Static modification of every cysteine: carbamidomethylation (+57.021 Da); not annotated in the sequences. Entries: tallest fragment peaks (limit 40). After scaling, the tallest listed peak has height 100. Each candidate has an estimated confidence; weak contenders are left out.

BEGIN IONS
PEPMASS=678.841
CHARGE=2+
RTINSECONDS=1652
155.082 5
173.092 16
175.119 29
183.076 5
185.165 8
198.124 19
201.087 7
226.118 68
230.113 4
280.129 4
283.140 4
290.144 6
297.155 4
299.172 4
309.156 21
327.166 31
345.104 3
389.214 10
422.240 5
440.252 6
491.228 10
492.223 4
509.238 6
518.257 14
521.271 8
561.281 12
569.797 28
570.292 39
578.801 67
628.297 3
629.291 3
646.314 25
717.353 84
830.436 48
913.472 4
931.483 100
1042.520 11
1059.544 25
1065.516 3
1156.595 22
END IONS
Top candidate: EAPQTLAQEVDR
Reliability: 99%
Molecular formula: C56H93N17O22; Monoisotopic mass: 1355.6681 Da; Explained intensity: 92%; Bonds covered: 10 of 11; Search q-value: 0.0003; Measured neutral mass: 1355.667 Da; Stretches of unproven order: E1-A2
Fragment ions: {"173.092": "a2", "175.119": "y1", "183.076": "b2-H2O", "198.124": "int. PQ-CO", "201.087": "b2", "226.118": "int. PQ", "230.113": "int. QT", "280.129": "b3-H2O", "290.144": "y2", "297.155": "int. APQ", "309.156": "int. PQT-H2O", "327.166": "int. PQT", "389.214": "y3", "440.252": "int. PQTL", "509.238": "b5-H2O", "518.257": "y4", "521.271": "y9-H2O^2", "569.797": "y10-H2O^2", "570.292": "y10-NH3^2", "578.801": "y10^2", "629.291": "y5-NH3", "646.314": "y5", "717.353": "y6", "830.436": "y7", "913.472": "y8-H2O", "931.483": "y8", "1042.520": "y9-NH3", "1059.544": "y9", "1156.595": "y10"}

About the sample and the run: The study's record names Escherichia coli and Saccharomyces cerevisiae. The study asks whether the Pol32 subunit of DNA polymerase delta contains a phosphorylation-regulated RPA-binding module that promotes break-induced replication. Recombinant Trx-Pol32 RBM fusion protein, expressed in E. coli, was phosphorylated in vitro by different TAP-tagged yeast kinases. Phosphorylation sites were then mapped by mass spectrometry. Sample conditions: material: recombinant Trx-Pol32 RBM (aa 248-264) fusion protein expressed in E. coli; treatment: in vitro kinase reaction with TAP-tagged Cdc7. The sample was digested using trypsin. Instrument: Orbitrap Exploris 480, HCD.